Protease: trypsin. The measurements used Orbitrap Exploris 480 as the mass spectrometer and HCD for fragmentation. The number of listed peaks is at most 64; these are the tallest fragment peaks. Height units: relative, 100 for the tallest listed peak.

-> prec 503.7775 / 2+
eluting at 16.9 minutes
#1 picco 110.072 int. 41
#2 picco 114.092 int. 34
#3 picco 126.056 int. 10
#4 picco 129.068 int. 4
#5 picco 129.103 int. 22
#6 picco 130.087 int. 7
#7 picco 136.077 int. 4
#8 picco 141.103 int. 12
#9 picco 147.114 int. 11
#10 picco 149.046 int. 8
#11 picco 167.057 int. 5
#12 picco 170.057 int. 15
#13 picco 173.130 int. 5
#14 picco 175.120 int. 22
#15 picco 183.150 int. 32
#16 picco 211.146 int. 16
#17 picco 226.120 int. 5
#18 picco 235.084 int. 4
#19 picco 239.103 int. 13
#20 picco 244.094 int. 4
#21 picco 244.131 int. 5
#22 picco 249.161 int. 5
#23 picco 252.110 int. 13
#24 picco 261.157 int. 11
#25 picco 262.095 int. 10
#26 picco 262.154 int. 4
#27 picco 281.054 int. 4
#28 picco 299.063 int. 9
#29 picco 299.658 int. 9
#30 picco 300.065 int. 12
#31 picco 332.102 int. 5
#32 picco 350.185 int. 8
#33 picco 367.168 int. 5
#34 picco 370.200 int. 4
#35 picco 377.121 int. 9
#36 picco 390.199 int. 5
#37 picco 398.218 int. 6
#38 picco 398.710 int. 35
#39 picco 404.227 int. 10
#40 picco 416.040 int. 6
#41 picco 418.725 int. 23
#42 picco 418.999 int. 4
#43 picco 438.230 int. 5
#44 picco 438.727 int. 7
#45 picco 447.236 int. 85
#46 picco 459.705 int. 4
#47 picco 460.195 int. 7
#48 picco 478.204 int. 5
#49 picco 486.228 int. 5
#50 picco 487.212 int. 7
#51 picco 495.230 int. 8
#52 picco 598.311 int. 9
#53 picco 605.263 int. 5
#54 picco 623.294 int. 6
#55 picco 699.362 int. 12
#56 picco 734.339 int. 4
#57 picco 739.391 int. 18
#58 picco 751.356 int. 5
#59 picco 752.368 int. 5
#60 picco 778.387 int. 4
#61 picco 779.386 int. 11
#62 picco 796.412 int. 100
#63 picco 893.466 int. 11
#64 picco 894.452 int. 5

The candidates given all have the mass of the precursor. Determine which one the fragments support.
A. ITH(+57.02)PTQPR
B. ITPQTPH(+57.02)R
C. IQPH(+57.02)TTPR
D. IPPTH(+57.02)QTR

Option: D; peptide: IPPTH(+57.02)QTR.

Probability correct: 90%
Fragment annotation: 110.072 [immonium H], 175.120 [y1+], 183.150 [a2+], 211.146 [b2+], 299.658 [y4++], 350.185 [y5++], 390.199 [y6-NH3++], 398.710 [y6++], 404.227 [y3+], 438.230 [y7-H2O++], 438.727 [y7-NH3++], 447.236 [y7++], 598.311 [y4+], 699.362 [y5+], 779.386 [y6-NH3+], 796.412 [y6+], 893.466 [y7+]